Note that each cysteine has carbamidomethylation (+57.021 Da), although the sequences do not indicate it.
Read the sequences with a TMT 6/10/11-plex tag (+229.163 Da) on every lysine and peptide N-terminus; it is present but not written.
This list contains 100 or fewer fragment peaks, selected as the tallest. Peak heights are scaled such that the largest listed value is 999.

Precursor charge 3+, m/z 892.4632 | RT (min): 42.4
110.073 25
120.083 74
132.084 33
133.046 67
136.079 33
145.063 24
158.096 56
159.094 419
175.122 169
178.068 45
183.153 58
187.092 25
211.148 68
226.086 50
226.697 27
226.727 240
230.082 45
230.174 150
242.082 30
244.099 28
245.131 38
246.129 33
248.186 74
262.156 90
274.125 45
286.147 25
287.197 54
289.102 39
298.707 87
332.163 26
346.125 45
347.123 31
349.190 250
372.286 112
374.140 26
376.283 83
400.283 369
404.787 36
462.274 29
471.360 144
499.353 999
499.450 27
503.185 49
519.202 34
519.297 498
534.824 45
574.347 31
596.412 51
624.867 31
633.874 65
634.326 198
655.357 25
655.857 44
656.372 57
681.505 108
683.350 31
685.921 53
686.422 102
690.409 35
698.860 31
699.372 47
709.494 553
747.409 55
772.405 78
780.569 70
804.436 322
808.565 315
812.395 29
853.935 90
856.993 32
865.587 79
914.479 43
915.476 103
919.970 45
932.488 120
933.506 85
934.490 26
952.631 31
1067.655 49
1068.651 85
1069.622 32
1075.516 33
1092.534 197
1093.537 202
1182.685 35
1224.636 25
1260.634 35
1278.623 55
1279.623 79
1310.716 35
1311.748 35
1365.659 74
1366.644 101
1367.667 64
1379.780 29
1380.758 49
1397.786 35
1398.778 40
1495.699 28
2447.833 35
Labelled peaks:
  175.12 y1 +R
  262.16 y2 +S
  349.19 y3 +S
  462.27 y4 +L
  519.30 y5 +G
  634.33 y6 +D
  747.41 y7 +L
  804.44 y8 +G
  932.49 y9 +Q
  1092.53 y10 +C
  1278.62 y11 +W
  1365.66 y12 +S
  287.20 b1 +G
  400.28 b2 +L
  499.35 b3 +V
  596.41 b4 +P
  709.49 b5 +L
  808.57 b6 +V
  865.59 b7 +G
  952.63 b8 +S
  1067.66 b9 +N(deam)
  1397.79 b12 +NES
  158.10 y1-NH3
  245.13 y2-NH3
  332.16 y3-NH3
  914.48 y9-H2O
  915.48 y9-NH3
  1075.52 y10-NH3
  1379.78 b12-H2O
  1380.76 b12-NH3
  372.29 a2
  471.36 a3
  681.51 a5
  780.57 a6
  145.06 internal GS
  183.15 internal PL-CO
  211.15 internal PL
  226.09 internal NE-H2O
  230.08 internal N(deam)N
  244.10 internal NE
  246.13 internal SW-CO
  274.13 internal SW
  286.15 internal GLD
  289.10 internal CQ
  346.13 internal CQG
  347.12 internal WC
  374.14 internal GSN(deam)N
  133.05 Imm-C(cam)
  159.09 Imm-W
  230.17 intact tag
  933.51 y9 iso1
  1093.54 y10 iso1
  1279.62 y11 iso1
  1366.64 y12 iso1
  1367.67 y12 iso2
  1398.78 b12 iso1
Sequence: GLVPLVGSN(deam)NESWCQGLDGLSSR (highly likely, 95%)
Modified residues: deamidation on N9
Chemical formula: C111[13C]4H184N31[15N]O39S
Calculated monoisotopic mass: 2674.3224 Da
Bond coverage: 21 of 22
Measured neutral mass: 2674.368 Da

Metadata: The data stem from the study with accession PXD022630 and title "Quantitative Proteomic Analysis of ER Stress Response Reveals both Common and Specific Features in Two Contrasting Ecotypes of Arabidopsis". Sample: Arabidopsis thaliana. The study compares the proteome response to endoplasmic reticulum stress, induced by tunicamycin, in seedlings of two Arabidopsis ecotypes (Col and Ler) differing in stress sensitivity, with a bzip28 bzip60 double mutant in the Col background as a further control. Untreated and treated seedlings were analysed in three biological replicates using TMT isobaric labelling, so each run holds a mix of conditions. Conditions of this sample: material: whole seedlings. The enzyme used for digestion was trypsin. MS2 spectra: HCD, acquired on Q Exactive.